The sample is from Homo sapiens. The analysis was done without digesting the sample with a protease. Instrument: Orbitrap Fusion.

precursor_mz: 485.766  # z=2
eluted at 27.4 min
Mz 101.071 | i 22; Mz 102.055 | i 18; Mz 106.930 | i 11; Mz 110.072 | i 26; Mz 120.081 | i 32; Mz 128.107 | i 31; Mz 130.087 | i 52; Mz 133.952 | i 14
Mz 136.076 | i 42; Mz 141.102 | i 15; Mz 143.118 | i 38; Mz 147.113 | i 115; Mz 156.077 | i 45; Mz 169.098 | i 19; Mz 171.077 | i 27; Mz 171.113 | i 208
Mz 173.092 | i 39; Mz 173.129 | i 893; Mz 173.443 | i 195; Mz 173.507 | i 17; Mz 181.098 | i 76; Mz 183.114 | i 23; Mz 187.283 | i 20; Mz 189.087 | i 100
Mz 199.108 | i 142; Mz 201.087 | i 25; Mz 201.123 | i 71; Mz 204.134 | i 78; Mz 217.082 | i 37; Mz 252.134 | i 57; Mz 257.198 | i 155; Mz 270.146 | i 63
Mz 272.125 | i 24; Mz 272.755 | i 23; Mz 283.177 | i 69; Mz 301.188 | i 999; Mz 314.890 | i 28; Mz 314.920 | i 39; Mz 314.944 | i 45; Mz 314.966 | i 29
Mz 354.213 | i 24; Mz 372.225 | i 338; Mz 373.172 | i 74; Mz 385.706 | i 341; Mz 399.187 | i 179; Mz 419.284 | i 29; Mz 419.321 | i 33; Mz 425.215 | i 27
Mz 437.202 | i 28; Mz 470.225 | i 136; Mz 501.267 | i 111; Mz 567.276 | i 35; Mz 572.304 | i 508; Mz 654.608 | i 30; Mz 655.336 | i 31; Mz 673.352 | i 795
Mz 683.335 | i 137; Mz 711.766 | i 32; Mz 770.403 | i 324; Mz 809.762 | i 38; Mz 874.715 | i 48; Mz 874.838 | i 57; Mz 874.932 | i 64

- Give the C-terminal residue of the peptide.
  Lysine, i.e. K.

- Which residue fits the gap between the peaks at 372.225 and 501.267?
  gap=129.042; residue=glutamate (E); residue mass=129.043

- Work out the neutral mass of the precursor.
  Take the m/z, subtract 1.00728, multiply what remains by 2, and you get 969.517 Da.

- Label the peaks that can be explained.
  imm. E at 102.055 | y1-17 at 130.087 | AP-28 internal at 141.102 | y1 at 147.113 | AP internal at 169.098 | PT-28 internal at 171.113 | TA internal at 173.092 | a2 at 173.129 | PT-18 internal at 181.098 | b2-18 at 183.114 | PT internal at 199.108 | AE internal at 201.087 | b2 at 201.123 | y2 at 204.134 | PTA-18 internal at 252.134 | PTA internal at 270.146 | AEA internal at 272.125 | y3-18 at 283.177 | y3 at 301.188 | y4-18 at 354.213 | y4 at 372.225 | TAEA internal at 373.172 | y8^2 at 385.706 | PTAE internal at 399.187 | PTAEA internal at 470.225 | y5 at 501.267 | PTAEAP internal at 567.276 | y6 at 572.304 | y7-18 at 655.336 | y7 at 673.352 | y8 at 770.403

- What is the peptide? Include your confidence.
  SLPTAEAPGK
P(correct): 99%